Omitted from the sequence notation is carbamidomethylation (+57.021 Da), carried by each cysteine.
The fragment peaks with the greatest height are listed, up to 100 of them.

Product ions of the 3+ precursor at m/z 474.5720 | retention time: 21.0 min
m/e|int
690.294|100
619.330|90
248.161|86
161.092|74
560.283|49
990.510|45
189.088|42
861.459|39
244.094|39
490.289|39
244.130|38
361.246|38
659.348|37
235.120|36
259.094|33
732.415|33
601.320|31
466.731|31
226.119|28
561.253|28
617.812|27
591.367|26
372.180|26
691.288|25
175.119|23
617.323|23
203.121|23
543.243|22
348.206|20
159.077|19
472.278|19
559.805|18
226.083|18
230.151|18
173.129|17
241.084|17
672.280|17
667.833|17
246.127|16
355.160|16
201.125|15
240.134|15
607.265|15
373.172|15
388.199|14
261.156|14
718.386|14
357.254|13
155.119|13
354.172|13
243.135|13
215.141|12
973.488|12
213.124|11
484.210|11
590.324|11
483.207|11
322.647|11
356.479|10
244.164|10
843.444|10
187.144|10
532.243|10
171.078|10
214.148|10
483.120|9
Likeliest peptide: STDKEEIEELTK (high)
PTMs: none | Formula: C59H100N14O26 | Calculated monoisotopic mass: 1420.6933 Da | Mass error: +0.6 ppm | Share of listed intensity explained: 59% | Bonds covered: 10 of 11 | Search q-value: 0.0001 | Observed mass: 1420.694 Da
Annotation:
b6: 690.294
y5: 619.330
y2: 248.161
a2: 161.092
y8: 990.510
b2: 189.088
y7: 861.459
y4: 490.289
int. DK: 244.130
y3: 361.246
int. EE: 259.094
y6: 732.415
y5-H2O: 601.320
b5: 561.253
int. EEI: 372.180
y10^2: 617.323
b5-H2O: 543.243
y4-H2O: 472.278
y9^2: 559.805
y2-H2O: 230.151
int. EE-H2O: 241.084
b6-H2O: 672.280
y11^2: 667.833
int. DKE-H2O: 355.160
int. DKE: 373.172
int. EI: 243.135
int. LT: 215.141
y7-H2O: 843.444
int. LT-CO: 187.144
b2-H2O: 171.078

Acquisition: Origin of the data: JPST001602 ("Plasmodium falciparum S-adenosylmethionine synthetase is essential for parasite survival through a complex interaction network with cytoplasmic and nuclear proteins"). Conditions of this sample: organism: Plasmodium falciparum; strain: NF54; extract: streptavidin pull-down of biotinylated proteins; method: nanoLC-MS/MS Orbitrap Exploris 480 DDA positive mode. enzyme=trypsin. Fragmentation type: HCD.